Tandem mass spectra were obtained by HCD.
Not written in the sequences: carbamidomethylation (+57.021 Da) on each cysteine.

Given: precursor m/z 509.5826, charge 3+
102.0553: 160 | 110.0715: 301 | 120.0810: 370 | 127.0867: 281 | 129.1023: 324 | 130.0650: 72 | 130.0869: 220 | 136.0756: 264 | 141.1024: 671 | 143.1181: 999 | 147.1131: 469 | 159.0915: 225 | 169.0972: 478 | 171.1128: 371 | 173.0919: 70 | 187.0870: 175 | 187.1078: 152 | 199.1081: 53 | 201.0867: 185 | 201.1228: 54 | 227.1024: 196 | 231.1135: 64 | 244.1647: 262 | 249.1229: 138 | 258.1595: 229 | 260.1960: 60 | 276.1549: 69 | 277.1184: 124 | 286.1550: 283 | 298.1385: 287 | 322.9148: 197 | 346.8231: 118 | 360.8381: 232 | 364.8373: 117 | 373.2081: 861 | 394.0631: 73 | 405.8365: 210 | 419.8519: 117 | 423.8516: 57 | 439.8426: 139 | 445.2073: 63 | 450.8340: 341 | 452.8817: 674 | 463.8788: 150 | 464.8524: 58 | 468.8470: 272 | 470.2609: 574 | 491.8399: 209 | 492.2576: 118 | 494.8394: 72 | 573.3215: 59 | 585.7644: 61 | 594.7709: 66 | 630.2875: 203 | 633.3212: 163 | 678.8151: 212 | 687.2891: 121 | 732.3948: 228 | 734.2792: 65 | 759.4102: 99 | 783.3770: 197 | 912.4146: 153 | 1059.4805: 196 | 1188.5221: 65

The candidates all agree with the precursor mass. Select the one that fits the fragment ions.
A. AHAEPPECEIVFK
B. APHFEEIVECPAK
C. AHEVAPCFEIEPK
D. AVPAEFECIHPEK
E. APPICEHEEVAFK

The answer is D.

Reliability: firm, 99%
Matched peaks: 143.1181 a2, 373.2081 y3, 452.8817 y11³⁺, 147.1131 y1, 171.1128 b2, 120.0810 immonium F, 129.1023 y1-H2O, 110.0715 immonium H, 298.1385 int(PAE), 130.0869 y1-NH3, 678.8151 y11²⁺, 630.2875 y10²⁺, 783.3770 y6, 1059.4805 y8, 102.0553 immonium E, 912.4146 y7, 187.1078 y3²⁺, 492.2576 y4-H2O, 276.1549 y2, 594.7709 y9²⁺, 1188.5221 y9, 734.2792 int(PAEFEC), 445.2073 int(PAEF), 585.7644 y9-H2O²⁺